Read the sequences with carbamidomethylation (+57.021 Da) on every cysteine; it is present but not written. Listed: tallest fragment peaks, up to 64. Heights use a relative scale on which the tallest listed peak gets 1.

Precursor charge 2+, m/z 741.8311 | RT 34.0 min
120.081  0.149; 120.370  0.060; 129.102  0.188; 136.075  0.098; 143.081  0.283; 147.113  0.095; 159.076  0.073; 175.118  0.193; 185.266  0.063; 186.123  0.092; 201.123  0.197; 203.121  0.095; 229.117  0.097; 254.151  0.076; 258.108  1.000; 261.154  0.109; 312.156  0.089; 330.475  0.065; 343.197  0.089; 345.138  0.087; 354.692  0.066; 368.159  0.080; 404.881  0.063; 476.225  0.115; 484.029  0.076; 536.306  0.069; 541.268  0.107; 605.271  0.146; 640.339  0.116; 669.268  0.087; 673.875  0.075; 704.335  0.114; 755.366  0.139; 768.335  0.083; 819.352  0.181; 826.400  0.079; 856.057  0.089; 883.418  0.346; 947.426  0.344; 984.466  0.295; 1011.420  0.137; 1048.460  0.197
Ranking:
#1 AADLTGADVEAM[Oxidation]M[Oxidation]R	90%
Modifications: oxidation on M12 and oxidation on M13
Monoisotopic mass: 1481.6490 Da
Matched intensity: 43%
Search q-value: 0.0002
Protein match: Large ribosomal subunit protein uL11 (rplK, B4EYV3)
Location: 114-127
Observed mass: 1481.648 Da
Assignments:
120.081  0.149 unassigned; 120.370  0.060 unassigned; 129.102  0.188 unassigned; 136.075  0.098 unassigned; 143.081  0.283 b2+; 147.113  0.095 unassigned; 159.076  0.073 unassigned; 175.118  0.193 y1+; 185.266  0.063 unassigned; 186.123  0.092 unassigned; 201.123  0.197 unassigned; 203.121  0.095 unassigned; 229.117  0.097 unassigned; 254.151  0.076 unassigned; 258.108  1.000 b3+; 261.154  0.109 unassigned; 312.156  0.089 unassigned; 330.475  0.065 unassigned; 343.197  0.089 internal-LTGA; 345.138  0.087 internal-TGAD; 354.692  0.066 unassigned; 368.159  0.080 unassigned; 404.881  0.063 unassigned; 476.225  0.115 y4-CH4SO+; 484.029  0.076 unassigned; 536.306  0.069 unassigned; 541.268  0.107 unassigned; 605.271  0.146 y5-CH4SO+; 640.339  0.116 unassigned; 669.268  0.087 y5+; 673.875  0.075 unassigned; 704.335  0.114 y6-CH4SO+; 755.366  0.139 unassigned; 768.335  0.083 y6+; 819.352  0.181 unassigned; 826.400  0.079 unassigned; 856.057  0.089 unassigned; 883.418  0.346 unassigned; 947.426  0.344 y9-CH4SO+; 984.466  0.295 unassigned; 1011.420  0.137 y9+; 1048.460  0.197 unassigned

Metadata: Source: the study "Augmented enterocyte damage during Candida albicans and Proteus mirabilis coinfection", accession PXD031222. Organisms in this study: Candida albicans and Proteus mirabilis HI4320. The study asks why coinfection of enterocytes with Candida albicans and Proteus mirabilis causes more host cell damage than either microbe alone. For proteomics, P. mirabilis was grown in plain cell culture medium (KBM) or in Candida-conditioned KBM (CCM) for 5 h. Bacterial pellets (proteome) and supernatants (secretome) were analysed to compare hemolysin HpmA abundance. Experimental condition: strain: HI4320; medium: KBM cell culture medium; treatment: none (unconditioned medium); time: 5 h. Digestion was done with trypsin. Instrument | Q Exactive HF.